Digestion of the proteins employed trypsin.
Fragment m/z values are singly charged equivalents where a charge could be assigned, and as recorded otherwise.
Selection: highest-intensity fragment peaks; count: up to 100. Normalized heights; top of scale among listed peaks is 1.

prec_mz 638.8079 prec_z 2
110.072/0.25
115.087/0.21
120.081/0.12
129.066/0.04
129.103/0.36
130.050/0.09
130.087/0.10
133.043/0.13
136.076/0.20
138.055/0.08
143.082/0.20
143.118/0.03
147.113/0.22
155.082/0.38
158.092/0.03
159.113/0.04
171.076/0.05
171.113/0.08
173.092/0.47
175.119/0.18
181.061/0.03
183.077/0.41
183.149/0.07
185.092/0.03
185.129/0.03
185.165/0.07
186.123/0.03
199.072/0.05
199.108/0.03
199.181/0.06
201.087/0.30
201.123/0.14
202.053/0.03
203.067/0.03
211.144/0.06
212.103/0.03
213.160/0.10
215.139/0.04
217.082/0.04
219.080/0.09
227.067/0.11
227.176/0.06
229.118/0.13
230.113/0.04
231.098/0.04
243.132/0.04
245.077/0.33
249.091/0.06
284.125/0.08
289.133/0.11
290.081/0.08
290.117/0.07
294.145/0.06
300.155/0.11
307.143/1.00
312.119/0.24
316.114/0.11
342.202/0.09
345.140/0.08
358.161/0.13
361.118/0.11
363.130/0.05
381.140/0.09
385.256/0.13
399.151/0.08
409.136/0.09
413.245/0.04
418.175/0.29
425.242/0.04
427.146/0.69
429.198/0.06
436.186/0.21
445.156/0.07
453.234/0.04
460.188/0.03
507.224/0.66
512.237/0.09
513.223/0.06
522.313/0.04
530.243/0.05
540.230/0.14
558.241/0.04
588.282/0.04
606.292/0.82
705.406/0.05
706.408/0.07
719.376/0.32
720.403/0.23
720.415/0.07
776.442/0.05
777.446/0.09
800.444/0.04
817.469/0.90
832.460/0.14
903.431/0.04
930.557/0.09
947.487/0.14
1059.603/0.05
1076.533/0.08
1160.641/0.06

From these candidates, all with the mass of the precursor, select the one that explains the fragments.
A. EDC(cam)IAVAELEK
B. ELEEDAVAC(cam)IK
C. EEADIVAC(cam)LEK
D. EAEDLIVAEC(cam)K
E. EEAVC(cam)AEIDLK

D. Matches (b and y ions) = 2 for A, 2 for B, 6 for C, 12 for D and 3 for E.

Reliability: 99%
Peak labels:
  147.113 y1
  307.143 y2
  436.186 y3
  507.224 y4
  606.292 y5
  719.376 y6
  832.460 y7
  947.487 y8
  1076.533 y9
  201.087 b2
  445.156 b4
  558.241 b5
  129.103 y1-H2O
  130.087 y1-NH3
  289.133 y2-H2O
  290.117 y2-NH3
  418.175 y3-H2O
  588.282 y5-H2O
  183.077 b2-H2O
  312.119 b3-H2O
  427.146 b4-H2O
  540.230 b5-H2O
  173.092 a2
  530.243 a5
  143.118 internal VA-CO
  171.113 internal VA
  185.165 internal IV-CO
  199.181 internal LI-CO
  201.123 internal DL-CO
  213.160 internal IV
  217.082 internal ED-CO
  227.067 internal ED-H2O
  227.176 internal LI
  229.118 internal DL
  245.077 internal ED
  290.081 internal EC(cam)
  300.155 internal VAE
  316.114 internal AED
  342.202 internal DLI
  358.161 internal EDL
  361.118 internal AEC(cam)
  429.198 internal AEDL
  460.188 internal VAEC(cam)
  133.043 Imm-C(cam)